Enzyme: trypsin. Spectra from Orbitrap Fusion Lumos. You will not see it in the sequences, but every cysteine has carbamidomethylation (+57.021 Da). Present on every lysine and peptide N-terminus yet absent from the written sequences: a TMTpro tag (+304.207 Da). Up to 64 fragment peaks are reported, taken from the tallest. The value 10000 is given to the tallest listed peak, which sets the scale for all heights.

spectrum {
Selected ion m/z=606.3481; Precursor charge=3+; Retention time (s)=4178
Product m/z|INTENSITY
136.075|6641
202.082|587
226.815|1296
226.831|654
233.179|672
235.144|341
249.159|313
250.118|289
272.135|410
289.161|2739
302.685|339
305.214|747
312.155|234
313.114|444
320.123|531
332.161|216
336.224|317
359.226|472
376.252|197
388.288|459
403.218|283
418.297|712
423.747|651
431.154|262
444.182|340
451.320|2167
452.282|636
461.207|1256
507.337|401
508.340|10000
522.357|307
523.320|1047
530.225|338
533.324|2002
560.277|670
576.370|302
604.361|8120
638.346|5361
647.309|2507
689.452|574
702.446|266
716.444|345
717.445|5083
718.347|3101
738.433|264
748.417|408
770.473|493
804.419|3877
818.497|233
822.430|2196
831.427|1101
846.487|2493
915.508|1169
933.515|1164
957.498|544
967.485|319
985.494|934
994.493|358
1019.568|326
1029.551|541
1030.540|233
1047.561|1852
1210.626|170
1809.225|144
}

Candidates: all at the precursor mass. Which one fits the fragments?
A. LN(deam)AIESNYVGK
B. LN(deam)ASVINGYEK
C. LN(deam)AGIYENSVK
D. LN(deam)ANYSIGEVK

Final answer: A, LN(deam)AIESNYVGK.

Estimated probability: 99%
Fragment matches: 451.32: y1+ +K, 508.34: y2+ +G, 770.47: y4+ +YV, 418.30: b1+ +L, 533.32: b2+ +N(deam), 604.36: b3+ +A, 717.45: b4+ +I, 846.49: b5+ +E, 933.52: b6+ +S, 1047.56: b7+ +N, 1210.63: b8+ +Y, 915.51: b6-H2O+, 1029.55: b7-H2O+, 1030.54: b7-NH3+, 576.37: a3+, 689.45: a4+, 818.50: a5+, 1019.57: a7+, 202.08: internal-SN, 136.08: imm(Y), 305.21: intact tag